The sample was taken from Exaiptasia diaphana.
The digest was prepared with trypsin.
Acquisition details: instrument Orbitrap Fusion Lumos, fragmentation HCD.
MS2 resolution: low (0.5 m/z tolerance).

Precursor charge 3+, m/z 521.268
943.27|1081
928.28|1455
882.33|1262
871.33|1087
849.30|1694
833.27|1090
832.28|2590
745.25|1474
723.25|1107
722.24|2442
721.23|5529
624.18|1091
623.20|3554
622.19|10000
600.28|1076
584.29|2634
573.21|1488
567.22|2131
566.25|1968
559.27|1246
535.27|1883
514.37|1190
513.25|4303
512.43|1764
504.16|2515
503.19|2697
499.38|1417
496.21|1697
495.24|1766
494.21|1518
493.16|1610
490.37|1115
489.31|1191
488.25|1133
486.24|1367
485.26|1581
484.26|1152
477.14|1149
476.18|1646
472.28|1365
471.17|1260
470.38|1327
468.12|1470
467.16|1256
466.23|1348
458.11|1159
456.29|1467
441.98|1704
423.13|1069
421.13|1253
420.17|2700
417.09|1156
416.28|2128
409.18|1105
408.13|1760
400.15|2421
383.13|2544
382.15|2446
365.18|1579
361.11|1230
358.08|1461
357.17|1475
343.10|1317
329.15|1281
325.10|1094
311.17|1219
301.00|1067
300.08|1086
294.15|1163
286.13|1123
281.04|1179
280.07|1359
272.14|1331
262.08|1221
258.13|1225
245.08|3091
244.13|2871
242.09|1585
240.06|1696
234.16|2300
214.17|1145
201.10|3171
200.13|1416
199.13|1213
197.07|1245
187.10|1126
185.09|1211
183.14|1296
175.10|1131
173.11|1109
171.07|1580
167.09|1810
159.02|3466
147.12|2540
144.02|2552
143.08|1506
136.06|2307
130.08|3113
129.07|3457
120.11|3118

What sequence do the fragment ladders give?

Given a precursor m/z of 521.268 and a charge of 3+, the neutral mass equals 1560.782 Da.

y-ion series, C-terminus onward, starting at 19.018 (water plus a proton):
y1 147.12: +128.10 = K/Q
y2 234.16: +87.04 = S
y3 420.17: +186.01 = W
y4 535.27: +115.10 = D
y5 622.19: +86.92 = S
y6 721.23: +99.04 = V
y7 849.30: +128.07 = K/Q
Delta (MH+ - last y): 712.49 = an unassigned stretch

b series from the N-terminal end, starting value H+ (1.007):
b2 242.09: +241.08 = tentatively K/Q + L/I, order unknown
b3 329.15: +87.06 = S
b4 400.15: +71.00 = A
b5 513.25: +113.10 = L/I
b6 584.29: +71.04 = A

From b 584.29, y 849.30 and the neutral mass: 129.21 = E

Together the steps give [gap 241.08]SALAE(K/Q)VSDWS(K/Q), with each open stretch written as its mass. Each L may be isoleucine.

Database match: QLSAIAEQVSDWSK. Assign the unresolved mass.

QL weighs 241.143, for the gap of 241.08.
Calculated mass 1560.778 Da; observed 1560.782 Da.

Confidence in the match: 99%
Assignments:
m/z 622.19: y5
m/z 721.23: y6
m/z 513.25: b5
m/z 623.20: y5 isotope
m/z 159.02: W immonium
m/z 129.07: y1-H2O
m/z 420.17: y3
m/z 584.29: b6
m/z 383.13: b4-NH3
m/z 147.12: y1
m/z 382.15: b4-H2O
m/z 722.24: y6 isotope
m/z 400.15: b4
m/z 234.16: y2
m/z 566.25: b6-H2O
m/z 535.27: y4
m/z 495.24: b5-H2O
m/z 849.30: y7
m/z 242.09: b2
m/z 357.17: b7++
m/z 329.15: b3
m/z 311.17: b3-H2O